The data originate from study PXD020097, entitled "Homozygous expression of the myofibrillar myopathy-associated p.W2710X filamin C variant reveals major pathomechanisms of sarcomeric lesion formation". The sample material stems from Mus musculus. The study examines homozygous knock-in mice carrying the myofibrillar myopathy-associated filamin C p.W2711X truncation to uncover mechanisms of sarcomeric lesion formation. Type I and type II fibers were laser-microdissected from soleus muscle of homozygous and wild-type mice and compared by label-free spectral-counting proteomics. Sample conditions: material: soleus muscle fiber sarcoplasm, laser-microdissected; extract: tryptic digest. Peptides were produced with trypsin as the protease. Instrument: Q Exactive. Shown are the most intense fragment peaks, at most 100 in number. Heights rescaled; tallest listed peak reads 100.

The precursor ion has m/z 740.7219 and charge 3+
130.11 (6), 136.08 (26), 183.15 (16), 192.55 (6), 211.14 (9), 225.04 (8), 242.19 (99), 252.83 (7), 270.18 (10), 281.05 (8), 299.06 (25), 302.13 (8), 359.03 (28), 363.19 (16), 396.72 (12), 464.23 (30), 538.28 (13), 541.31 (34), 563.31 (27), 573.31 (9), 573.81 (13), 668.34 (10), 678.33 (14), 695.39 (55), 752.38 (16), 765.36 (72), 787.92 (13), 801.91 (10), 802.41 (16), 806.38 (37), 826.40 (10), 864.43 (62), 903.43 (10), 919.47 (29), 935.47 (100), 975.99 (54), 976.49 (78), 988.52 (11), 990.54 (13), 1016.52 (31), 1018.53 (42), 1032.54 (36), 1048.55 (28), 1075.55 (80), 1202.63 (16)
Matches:
1. [Carbamidomethyl]-VLDRPGPPEGPLAVSDVTSEK - 0.80
Neutral mass: 2219.144 Da
Peaks accounted for:
mz,ion
363.19,y3
464.23,y4
563.31,y5
678.33,y6
765.36,y7
864.43,y8
935.47,y9
1048.55,y10
573.31,y11²⁺
1202.63,y12
975.99,y19²⁺
1032.54,y20²⁺
270.18,b2
541.31,b4
695.39,b6
396.72,b7²⁺
1018.53,b9
1075.55,b10
538.28,b10²⁺
242.19,a2
990.54,a9
183.15,int PL-CO
211.14,int PL
302.13,int VSD
976.49,y19²⁺ isotope